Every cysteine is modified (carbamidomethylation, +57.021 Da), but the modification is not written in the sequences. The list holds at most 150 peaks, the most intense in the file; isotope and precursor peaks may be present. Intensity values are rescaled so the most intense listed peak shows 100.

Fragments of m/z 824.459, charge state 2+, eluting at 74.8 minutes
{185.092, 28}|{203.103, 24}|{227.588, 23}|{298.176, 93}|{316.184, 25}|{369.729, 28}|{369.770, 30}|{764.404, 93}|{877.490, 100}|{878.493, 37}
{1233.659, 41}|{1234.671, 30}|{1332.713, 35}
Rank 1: TTLVDQLLAQSGVFR, 90%
Chemical formula: C73H122N20O23
Calculated mass: 1646.8992 Da
Cleavages seen: 5 of 14
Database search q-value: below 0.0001
Protein: Large ribosomal subunit assembly factor BipA (bipA, A0A0H3C6J8)
Position in protein: 17-31
Peak annotations: b_2-H2O (185.092); b_2 (203.103); b_3-H2O (298.176); b_3 (316.184); y_7 (764.404); y_8 (877.490); y_8 M+1 (878.493); y_11 (1233.659); y_11 M+1 (1234.671); y_12 (1332.713)

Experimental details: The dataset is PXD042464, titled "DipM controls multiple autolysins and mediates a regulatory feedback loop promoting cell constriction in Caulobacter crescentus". The sample originates from Caulobacter vibrioides. Sample conditions: strain: NA1000 derivative; material: cells; extract: anti-FLAG co-immunoprecipitation after formaldehyde crosslinking. Proteins were digested with trypsin. Instrument: Q Exactive Plus; fragmentation: HCD.